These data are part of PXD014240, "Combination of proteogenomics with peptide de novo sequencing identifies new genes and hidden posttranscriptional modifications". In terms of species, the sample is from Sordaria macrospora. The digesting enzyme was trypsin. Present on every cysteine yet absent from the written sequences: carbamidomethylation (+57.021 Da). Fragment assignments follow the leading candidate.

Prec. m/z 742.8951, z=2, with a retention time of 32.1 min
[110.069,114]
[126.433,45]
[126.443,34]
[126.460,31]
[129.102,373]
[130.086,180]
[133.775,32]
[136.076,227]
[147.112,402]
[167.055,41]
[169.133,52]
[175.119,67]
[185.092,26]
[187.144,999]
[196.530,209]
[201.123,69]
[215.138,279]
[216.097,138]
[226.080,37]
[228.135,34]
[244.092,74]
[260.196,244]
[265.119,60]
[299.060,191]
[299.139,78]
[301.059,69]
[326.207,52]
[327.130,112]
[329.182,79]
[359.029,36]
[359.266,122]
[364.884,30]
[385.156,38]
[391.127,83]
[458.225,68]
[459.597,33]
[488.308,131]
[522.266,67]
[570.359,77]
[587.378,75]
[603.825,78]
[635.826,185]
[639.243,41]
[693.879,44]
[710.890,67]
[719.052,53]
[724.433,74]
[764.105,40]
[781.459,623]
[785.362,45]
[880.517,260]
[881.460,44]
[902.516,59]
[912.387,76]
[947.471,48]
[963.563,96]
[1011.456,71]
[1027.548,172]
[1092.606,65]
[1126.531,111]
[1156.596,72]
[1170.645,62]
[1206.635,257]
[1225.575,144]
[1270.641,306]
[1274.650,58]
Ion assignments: 147.112: y1+ +K, 260.196: y2+ +L, 359.266: y3+ +V, 488.308: y4+ +E, 587.378: y5+ +V, 724.433: y6+ +H, 781.459: y7+ +G, 880.517: y8+ +V, 1027.548: y9+ +M[Oxidation], 1156.596: y10+ +E, 1270.641: y11+ +N, 635.826: y11++, 215.138: b2+ +TI, 329.182: b3+ +N, 458.225: b4+ +E, 1126.531: b10+, 1225.575: b11+ +V, 129.102: y1-H2O+, 130.086: y1-NH3+, 570.359: y5-NH3+, 963.563: y9-CH4SO+, 1092.606: y10-CH4SO+, 603.825: y11-CH4SO++, 187.144: a2+, 710.890: precursor-CH4SO++, 216.097: internal NE-CO, 226.080: internal NE-H2O, 228.135: internal IN, 244.092: internal NE, 391.127: internal NEM[Oxidation], 110.069: Imm-H
Peptide: TINEM[Oxidation]VGHVEVLK 0.99
Modifications: oxidation on M5
Molecular formula: C64H109N17O21S
Theoretical neutral mass: 1483.7705 Da
Precursor error: +3.5 ppm
Share of listed intensity explained: 70%
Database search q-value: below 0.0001
Source protein: Glutamate synthase [NADH] (SMACR_02431, A0A8S8ZNE8)
Position in protein: 1241-1253
Organism: Sordaria macrospora
Measured neutral mass: 1483.776 Da
Order taken from the database: T1-I2